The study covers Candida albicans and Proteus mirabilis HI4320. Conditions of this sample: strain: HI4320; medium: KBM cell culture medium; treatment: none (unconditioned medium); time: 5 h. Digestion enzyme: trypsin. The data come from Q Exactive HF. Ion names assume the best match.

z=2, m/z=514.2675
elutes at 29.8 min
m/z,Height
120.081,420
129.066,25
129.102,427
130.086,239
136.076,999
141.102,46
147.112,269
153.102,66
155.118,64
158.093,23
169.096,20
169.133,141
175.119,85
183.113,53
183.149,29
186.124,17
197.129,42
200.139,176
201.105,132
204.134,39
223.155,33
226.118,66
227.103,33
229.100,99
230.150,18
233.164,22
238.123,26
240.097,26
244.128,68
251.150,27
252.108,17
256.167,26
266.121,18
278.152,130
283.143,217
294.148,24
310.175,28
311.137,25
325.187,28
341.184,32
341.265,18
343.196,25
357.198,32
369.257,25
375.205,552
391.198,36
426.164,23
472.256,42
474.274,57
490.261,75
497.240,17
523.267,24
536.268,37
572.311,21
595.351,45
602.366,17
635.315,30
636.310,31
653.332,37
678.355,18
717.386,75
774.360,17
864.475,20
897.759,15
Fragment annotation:
  147.112 y1
  278.152 y2
  375.205 y3
  474.274 y4
  602.366 y5
  717.386 y6
  864.475 y7
  311.137 b2
  426.164 b3
  653.332 b5
  129.102 y1-H2O
  130.086 y1-NH3
  635.315 b5-H2O
  636.310 b5-NH3
  283.143 a2
  169.133 int VP-CO
  197.129 int VP
  201.105 int PM-CO
  229.100 int PM
  244.128 int DK
  343.196 int DKV
  391.198 int FDK
  490.261 int FDKV
  120.081 immonium F
  136.076 immonium Y
Top candidate: YFDKVPMK (99%)
Chemical formula: C49H74N10O12S; Precursor mass error: -0.4 ppm; Backbone bonds with an ion: 7 of 7; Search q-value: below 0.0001; Residues the ladder does not order: none